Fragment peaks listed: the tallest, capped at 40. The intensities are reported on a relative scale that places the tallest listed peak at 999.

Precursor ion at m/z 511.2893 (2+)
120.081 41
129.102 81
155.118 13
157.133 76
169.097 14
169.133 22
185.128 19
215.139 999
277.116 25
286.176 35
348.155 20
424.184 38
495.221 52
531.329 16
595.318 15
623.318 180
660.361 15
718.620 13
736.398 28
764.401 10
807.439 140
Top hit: AIKFEFAPV
Estimated confidence: uncertain
Peaks accounted for: y2 (215.139); b7 (807.439); a2 (157.133); internal FEFA (495.221); F immonium (120.081); internal FEF (424.184); y3 (286.176); b6 (736.398); internal FE (277.116); internal EFA (348.155); b2 (185.128); internal AP (169.097)

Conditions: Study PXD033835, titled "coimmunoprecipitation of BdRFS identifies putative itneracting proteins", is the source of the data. Sample organism: Brachypodium distachyon. Recorded for this sample: material: leaf; health: healthy; extract: co-immunoprecipitation eluate, in-gel trypsin digest. Proteolytic enzyme: trypsin. Measurements were performed with Q Exactive HF as the instrument. Where isotope peaks gave a fragment's charge, it was converted to its singly charged m/z.